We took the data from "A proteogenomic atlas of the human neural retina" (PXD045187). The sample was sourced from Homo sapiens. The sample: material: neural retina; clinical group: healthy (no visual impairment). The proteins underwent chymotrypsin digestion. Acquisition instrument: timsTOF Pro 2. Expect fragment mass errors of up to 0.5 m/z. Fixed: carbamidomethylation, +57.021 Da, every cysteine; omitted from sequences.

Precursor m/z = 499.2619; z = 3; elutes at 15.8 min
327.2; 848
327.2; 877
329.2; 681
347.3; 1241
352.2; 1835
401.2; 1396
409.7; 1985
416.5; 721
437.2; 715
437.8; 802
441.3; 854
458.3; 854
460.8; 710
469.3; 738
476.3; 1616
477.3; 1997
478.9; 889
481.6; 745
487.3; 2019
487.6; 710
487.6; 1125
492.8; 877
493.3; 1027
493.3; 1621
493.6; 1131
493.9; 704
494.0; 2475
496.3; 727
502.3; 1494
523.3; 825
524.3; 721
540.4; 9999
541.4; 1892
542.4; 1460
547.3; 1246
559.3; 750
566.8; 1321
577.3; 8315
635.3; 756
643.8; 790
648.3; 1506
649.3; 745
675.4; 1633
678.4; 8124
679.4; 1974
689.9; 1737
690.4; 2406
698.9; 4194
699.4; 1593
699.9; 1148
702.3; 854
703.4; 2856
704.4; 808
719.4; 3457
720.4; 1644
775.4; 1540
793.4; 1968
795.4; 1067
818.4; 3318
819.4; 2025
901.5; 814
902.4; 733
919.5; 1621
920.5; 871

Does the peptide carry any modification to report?
No, none to report.

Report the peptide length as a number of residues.
13 residues in total.

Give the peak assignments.
347.3 is y3 +SKL, 476.3 is y4 +E, 577.3 is y5 +T, 678.4 is y6 +T, 793.4 is y7 +D, 478.9 is y8^2+ +Y, 698.9 is y12^2+, 327.2 is b3 +VAR, 540.4 is b5 +VN, 703.4 is b6 +Y, 352.2 is b6^2+, 818.4 is b7 +D, 409.7 is b7^2+, 919.5 is b8 +T, 329.2 is y3-H2O, 458.3 is y4-H2O, 559.3 is y5-H2O, 523.3 is b5-NH3, 901.5 is b8-H2O, 493.3 is prec-H2O^3+, 541.4 is b5 iso1, 679.4 is y6 iso1, 704.4 is b6 iso1, 819.4 is b7 iso1, 920.5 is b8 iso1

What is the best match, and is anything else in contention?
VARVNYDTTESKL (confident)

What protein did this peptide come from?
U1 small nuclear ribonucleoprotein 70 kDa (SNRNP70, P08621), residues 107 to 119.

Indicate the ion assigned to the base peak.
m/z 540.4 is identified as b5, representing the first 5 residues (VARVN), charge 1+.

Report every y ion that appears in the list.
y3, y4, y5, y6, y7, y8 and y12.